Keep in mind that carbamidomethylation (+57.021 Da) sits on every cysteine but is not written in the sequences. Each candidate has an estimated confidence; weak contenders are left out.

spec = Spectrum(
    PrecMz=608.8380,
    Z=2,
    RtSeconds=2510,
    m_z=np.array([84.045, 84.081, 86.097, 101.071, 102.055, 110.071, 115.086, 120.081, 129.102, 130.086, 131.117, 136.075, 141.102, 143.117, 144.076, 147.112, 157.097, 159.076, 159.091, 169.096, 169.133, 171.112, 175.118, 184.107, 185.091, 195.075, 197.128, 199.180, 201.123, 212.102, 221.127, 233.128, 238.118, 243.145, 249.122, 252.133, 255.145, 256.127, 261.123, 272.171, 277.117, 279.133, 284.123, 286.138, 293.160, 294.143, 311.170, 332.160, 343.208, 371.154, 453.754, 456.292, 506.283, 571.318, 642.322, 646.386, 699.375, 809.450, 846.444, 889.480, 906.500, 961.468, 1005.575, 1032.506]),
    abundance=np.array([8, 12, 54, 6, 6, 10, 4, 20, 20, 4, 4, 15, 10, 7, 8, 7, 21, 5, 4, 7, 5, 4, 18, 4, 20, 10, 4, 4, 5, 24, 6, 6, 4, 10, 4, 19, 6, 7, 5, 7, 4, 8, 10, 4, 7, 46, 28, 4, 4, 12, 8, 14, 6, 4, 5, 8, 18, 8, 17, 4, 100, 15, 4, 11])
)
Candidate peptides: {"NPVPYATLSVR": "very strong"}
Modified residues: none
Matched intensity: 52%
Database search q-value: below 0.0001
Protein: snRNP core protein D1 (PHATRDRAFT_51100, B7G5J8)
Neutral mass: 1215.661 Da
Order not shown by the fragments: N1-P2, T7-V10
Peaks accounted for:
906.500 y(8)
86.097 immonium L/I
294.143 b(3)-NH3
311.170 b(3)
212.102 b(2)
175.118 y(1)
136.075 immonium Y
456.292 y(4)-H2O
195.075 b(2)-NH3
646.386 y(6)
453.754 y(8)++
809.450 y(7)
293.160 b(3)-H2O
233.128 internal-PY-CO
169.133 internal-PV-CO
201.123 internal-LS
261.123 internal-PY
642.322 b(6)
197.128 internal-PV
889.480 y(8)-NH3
343.208 y(3)-H2O
1005.575 y(9)
184.107 a(2)
332.160 internal-PYA

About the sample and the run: The sample was sourced from Phaeodactylum tricornutum. Sample details: material: cells. The peptides result from digestion with trypsin. The instrument in this experiment was Q Exactive Plus.